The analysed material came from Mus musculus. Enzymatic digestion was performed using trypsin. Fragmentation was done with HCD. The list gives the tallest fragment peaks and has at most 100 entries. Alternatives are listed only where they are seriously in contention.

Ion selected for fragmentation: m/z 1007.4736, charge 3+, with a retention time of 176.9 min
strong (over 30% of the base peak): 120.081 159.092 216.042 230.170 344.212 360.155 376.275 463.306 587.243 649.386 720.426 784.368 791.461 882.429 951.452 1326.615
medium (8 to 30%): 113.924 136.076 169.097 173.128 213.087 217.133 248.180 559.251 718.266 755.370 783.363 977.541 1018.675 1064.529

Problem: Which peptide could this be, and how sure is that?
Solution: [+229.1629]-NY[+79.9663]PVVSIEDPFDQDDWAAWSK[+229.1629]
Est. probability: 99%

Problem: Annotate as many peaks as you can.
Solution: 463.306 = y2, 649.386 = y3, 376.275 = y1, 720.426 = y4, 587.243 = b2, 230.170 = whole tag, 120.081 = imm. F, 882.429 = b5, 1326.615 = b9, 791.461 = y5, 951.452 = b6-H2O, 159.092 = imm. W, 344.212 = b1, 360.155 = internal DPF, 216.042 = imm. Y(ph), 136.076 = imm. Y, 783.363 = b4, 718.266 = internal PFDQDD, 755.370 = a4, 977.541 = y6, 213.087 = internal DP, 1064.529 = b7-H2O, 559.251 = a2

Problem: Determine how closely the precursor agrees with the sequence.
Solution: Compared with the calculated m/z (1007.4755), the error amounts to -1.9 ppm.

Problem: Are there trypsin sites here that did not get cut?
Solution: There are none.